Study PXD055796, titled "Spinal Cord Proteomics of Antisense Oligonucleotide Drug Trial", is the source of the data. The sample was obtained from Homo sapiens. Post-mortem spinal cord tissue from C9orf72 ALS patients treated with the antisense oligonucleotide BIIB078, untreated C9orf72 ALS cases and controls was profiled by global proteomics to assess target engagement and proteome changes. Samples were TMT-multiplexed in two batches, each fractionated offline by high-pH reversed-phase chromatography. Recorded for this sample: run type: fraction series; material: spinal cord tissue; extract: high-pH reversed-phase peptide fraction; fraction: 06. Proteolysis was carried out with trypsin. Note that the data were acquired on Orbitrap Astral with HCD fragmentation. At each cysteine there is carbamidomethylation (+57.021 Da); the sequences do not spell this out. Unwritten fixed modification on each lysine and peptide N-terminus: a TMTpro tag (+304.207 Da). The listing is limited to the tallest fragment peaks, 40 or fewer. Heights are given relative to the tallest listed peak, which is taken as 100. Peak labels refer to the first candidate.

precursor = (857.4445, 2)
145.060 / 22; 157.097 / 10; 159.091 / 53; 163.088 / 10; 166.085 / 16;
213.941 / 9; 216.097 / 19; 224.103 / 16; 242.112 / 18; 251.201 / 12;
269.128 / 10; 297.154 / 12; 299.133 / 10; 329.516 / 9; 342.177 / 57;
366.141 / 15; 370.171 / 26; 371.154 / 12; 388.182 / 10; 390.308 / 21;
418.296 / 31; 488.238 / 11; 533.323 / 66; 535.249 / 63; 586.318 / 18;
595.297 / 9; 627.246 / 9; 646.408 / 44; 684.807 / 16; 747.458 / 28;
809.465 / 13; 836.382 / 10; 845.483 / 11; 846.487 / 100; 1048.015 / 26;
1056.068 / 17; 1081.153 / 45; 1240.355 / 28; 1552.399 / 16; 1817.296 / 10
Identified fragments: internal-GS = 145.060, imm(W) = 159.091, y(1) = 166.085, internal-SGA = 216.097, internal-PGS-H2O = 224.103, internal-PGS = 242.112, internal-PGSG = 299.133, internal-PGSGA = 370.171, b(1) = 418.296, b(2) = 533.323, y(6) = 535.249, b(3) = 646.408, b(5) = 846.487
Peptide candidates:
1. LDLEAWFPGSGAF (high)
Modified residues: only the fixed ones
Chemical formula: C76[13C]7H117N15[15N]2O22
Calculated monoisotopic mass: 1712.8735 Da
Explained intensity: 52%
Bond coverage: 6 of 12
Species: Homo sapiens
Cleavage: one end was not made by the enzyme
Residues whose order the peaks leave open: E4-A5, W6-F7, P8-A12